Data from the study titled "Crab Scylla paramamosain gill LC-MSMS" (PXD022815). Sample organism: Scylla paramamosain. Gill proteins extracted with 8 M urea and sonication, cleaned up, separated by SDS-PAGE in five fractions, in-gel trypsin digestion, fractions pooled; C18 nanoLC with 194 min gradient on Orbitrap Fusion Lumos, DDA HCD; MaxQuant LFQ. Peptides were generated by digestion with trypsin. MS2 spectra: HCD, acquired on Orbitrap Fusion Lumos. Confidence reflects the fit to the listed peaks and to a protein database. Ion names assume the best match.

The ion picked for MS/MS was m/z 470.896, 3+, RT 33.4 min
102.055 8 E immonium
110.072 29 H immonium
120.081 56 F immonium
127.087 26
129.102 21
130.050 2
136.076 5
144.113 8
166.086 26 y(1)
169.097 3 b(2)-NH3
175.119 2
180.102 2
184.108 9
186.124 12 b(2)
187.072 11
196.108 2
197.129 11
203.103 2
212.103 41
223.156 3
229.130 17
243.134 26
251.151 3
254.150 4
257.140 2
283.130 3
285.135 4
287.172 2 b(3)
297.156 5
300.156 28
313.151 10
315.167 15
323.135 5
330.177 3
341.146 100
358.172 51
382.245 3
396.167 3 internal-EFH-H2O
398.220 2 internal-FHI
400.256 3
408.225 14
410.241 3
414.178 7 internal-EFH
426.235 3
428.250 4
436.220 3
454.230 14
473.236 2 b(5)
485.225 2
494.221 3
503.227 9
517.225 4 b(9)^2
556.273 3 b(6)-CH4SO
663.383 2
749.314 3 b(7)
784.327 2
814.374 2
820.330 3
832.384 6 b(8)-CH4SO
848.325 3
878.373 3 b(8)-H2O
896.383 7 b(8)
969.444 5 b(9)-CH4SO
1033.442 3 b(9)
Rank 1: GKTEGM(ox)EFHIVF (0.85)
Theoretical neutral mass: 1409.6649 Da | Measured neutral mass: 1409.666 Da | Termini: one end was not made by the enzyme | Order not fixed by the main ion series: G1-K2, E4-G5, M6-E7, I10-V11